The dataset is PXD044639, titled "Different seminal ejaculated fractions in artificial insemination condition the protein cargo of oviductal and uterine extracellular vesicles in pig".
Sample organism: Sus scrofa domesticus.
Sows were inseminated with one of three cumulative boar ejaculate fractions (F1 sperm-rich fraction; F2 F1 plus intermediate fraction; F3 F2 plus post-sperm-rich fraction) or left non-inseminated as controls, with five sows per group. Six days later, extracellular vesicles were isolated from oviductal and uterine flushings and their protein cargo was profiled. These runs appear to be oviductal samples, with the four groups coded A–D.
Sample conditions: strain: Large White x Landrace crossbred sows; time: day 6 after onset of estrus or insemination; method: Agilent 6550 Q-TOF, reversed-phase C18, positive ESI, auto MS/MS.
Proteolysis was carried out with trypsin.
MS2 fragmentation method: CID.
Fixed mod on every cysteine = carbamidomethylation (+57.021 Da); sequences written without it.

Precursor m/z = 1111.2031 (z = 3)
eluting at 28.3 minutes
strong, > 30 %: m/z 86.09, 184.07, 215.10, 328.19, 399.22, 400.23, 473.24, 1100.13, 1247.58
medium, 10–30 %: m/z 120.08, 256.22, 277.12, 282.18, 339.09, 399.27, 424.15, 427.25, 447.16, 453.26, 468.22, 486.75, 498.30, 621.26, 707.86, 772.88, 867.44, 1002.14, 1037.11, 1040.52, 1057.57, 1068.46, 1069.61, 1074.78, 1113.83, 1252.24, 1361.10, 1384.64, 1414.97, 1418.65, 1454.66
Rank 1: VDIVAINDPFIDLHYMVYMFQYDSTHGK
Estimated confidence: 60%
Next best: anything else (confidence 40%)
Measured neutral mass: 3330.587 Da
Fragment ions: 86.09 imm L/I; 120.08 imm F; 215.10 b2; 328.19 b3; 399.22 DIVA internal; 427.25 b4; 468.22 y8++; 498.30 b5; 1361.10 y22++